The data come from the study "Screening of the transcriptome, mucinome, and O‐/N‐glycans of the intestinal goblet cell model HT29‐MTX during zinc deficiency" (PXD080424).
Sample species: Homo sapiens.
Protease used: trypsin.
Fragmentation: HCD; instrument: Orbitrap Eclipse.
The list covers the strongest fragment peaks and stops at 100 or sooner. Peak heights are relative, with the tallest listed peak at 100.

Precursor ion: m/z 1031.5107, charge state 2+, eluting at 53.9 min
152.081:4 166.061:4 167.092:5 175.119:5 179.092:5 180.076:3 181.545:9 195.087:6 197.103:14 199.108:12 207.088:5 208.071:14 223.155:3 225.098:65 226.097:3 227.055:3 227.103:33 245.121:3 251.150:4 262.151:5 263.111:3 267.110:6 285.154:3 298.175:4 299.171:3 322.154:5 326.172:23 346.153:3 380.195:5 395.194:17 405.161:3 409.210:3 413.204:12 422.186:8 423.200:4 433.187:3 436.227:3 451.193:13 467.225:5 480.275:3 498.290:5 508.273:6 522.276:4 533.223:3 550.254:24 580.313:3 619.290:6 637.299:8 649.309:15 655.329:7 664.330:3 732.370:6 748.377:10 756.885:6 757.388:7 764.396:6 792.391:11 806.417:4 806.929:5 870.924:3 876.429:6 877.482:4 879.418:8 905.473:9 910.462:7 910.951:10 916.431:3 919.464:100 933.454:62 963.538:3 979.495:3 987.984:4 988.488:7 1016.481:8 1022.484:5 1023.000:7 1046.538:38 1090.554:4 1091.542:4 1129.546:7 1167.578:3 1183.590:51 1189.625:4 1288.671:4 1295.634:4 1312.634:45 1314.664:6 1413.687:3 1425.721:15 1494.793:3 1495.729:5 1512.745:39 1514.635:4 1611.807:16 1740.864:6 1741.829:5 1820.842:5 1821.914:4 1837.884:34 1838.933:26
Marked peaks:
y1+: 175.119
y2+: 262.151
y3+: 422.186
y5+: 649.309
y6+: 748.377
y7+: 876.429
y8+: 933.454
y9+: 1046.538
y10+: 1183.590
y11+: 1312.634
y12+: 1425.721
y13+: 1512.745
y14+: 1611.807
y14++: 806.417
y15+: 1740.864
y15++: 870.924
y16++: 919.464
y17++: 987.984
b2+: 225.098
b3+: 322.154
b4+: 451.193
b5+: 550.254
b6+: 637.299
b8+: 879.418
b9+: 1016.481
b10+: 1129.546
b12+: 1314.664
b13+: 1413.687
b14++: 756.885
y2-NH3+: 245.121
y3-NH3+: 405.161
y4-NH3+: 533.223
y8-NH3+: 916.431
y11-NH3+: 1295.634
y16-H2O++: 910.462
y16-NH3++: 910.951
y17-NH3++: 979.495
b2-H2O+: 207.088
b4-H2O+: 433.187
b6-H2O+: 619.290
b7-H2O+: 732.370
b14-H2O+: 1494.793
b14-NH3+: 1495.729
a2+: 197.103
a4+: 423.200
a9+: 988.488
parent-NH3++: 1023.000
internal PE-CO: 199.108
internal HL-CO: 223.155
internal PE: 227.103
internal HL: 251.150
internal EH: 267.110
internal GQV: 285.154
internal LGQ: 299.171
internal PEV: 326.172
internal PEVS: 413.204
internal HLGQ: 436.227
internal SIEH: 467.225
internal PEVSIE: 655.329
b14++ 13C: 757.388
Putative peptide: SHPEVSIEHLGQVVQC(+57.02)SR
Posterior probability: 99%
Elemental formula: C86H140N28O29S
Calculated mass: 2061.0062 Da
Precursor error: +0.3 ppm
Bond coverage: 17 of 17
Protein's organism: Homo sapiens
Neutral mass: 2061.007 Da
Order not shown by the fragments: none